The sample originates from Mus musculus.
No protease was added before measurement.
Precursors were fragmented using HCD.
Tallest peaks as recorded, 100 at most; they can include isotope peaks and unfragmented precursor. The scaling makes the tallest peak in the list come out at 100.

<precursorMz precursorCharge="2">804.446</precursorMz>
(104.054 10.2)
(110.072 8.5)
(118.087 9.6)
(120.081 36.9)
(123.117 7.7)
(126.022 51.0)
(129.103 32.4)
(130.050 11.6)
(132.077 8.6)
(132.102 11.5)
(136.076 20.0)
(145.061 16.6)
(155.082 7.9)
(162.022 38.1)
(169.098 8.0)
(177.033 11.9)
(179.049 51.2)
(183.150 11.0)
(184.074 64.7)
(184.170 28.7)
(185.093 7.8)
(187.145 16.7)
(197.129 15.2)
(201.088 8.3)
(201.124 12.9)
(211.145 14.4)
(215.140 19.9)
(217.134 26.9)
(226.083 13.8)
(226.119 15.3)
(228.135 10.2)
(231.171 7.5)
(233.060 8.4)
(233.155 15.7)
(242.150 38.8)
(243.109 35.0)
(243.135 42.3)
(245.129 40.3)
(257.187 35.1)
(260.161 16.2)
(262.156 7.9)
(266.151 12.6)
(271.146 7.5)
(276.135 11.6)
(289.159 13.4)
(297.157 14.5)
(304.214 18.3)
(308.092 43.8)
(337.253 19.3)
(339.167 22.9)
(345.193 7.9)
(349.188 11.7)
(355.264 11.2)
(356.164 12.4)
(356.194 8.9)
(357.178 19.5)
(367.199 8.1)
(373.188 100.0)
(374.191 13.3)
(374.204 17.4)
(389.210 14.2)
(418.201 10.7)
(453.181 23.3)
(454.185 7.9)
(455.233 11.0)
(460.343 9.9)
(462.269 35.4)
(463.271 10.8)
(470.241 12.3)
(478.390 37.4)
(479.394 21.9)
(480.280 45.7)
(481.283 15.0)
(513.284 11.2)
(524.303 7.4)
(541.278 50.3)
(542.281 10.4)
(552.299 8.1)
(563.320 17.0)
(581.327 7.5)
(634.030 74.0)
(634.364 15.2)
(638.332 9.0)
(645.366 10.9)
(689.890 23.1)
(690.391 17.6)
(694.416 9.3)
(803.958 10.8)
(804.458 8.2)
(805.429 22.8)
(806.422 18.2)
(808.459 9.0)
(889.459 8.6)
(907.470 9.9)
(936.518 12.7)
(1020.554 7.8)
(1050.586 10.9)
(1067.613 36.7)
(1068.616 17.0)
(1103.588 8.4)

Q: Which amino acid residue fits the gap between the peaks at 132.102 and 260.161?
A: The gap comes to 128.059. The residue that fits is glutamine (Q), residue mass 128.059.

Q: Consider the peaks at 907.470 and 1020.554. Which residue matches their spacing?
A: gap=113.084; residue=leucine or isoleucine (L/I); residue mass=113.084

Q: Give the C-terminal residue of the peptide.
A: Leucine or isoleucine, symbol L/I.

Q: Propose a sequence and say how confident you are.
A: PFQPAPPATLTLNQL
Match confidence: high, 99%

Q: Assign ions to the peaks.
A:
y1 132.102
y2 260.161
y3 374.204
y10 1067.613
b2 245.129
b3 373.188
b4 470.241
b5 541.278
b6 638.332
b8 806.422
b9 907.470
b10 1020.554
y2-18 242.150
y2-17 243.135
y3-18 356.194
y3-17 357.178
y10-17 1050.586
b3-17 356.164
b9-18 889.459
b11-18 1103.588
a2 217.134
a3 345.193
a5 513.284
PAP internal 266.151
QPA internal 297.157
PPAT internal 367.199
PPATL internal 480.280
PPATLT internal 581.327
immonium F 120.081
b3+i 374.191
PPATL internal+i 481.283
b5+i 542.281
y10+i 1068.616

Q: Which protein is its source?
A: Epsin-1 (Epn1, Q80VP1), residues 518 to 532.